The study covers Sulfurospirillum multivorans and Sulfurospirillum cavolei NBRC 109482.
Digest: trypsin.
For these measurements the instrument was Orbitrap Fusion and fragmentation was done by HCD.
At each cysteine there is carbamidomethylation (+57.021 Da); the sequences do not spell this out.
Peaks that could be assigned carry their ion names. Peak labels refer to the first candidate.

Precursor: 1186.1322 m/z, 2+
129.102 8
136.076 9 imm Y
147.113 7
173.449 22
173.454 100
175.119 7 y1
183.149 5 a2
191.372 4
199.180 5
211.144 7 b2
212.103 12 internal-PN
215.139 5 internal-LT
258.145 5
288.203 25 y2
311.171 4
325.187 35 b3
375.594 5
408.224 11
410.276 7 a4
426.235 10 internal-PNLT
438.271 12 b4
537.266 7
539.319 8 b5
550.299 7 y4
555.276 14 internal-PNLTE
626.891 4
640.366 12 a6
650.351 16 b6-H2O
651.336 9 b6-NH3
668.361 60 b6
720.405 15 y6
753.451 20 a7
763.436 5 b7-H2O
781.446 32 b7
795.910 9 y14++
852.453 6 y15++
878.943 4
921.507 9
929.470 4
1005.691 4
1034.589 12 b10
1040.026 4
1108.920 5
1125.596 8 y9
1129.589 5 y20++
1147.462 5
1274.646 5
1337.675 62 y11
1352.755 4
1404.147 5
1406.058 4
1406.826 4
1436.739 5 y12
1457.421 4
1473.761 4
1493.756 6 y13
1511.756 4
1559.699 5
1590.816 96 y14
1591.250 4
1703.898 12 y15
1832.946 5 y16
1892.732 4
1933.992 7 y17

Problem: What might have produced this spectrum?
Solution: IPNLTELPGVPDYIEGIFDLR (firm)